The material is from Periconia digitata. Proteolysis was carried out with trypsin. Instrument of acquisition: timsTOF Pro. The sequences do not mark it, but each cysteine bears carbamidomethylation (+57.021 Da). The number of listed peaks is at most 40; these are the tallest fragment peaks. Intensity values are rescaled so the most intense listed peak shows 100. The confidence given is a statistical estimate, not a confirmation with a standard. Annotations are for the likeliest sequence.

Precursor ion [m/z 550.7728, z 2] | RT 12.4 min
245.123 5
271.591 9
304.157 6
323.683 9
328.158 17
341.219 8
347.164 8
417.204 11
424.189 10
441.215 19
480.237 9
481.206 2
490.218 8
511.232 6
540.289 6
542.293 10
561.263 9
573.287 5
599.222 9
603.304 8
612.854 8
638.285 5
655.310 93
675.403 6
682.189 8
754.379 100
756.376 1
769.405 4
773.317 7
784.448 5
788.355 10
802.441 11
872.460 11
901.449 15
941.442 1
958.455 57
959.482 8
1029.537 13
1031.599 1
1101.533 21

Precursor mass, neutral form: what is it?
The m/z less the proton mass (1.00728), all multiplied by 2, is 1099.531 Da.

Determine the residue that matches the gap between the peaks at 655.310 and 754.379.
Measured gap 99.069 versus residue mass 99.068: a match to valine (V).

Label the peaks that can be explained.
- 304.157: y2 +ER
- 441.215: y3 +H
- 540.289: y4 +V
- 655.310: y5 +D
- 328.158: y5^2
- 754.379: y6 +V
- 901.449: y7 +F
- 958.455: y8 +G
- 347.164: b4
- 561.263: b6 +VD
- 424.189: y3-17
- 638.285: y5-17
- 941.442: y8-17

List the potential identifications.
* AAGFVDVHER, 99%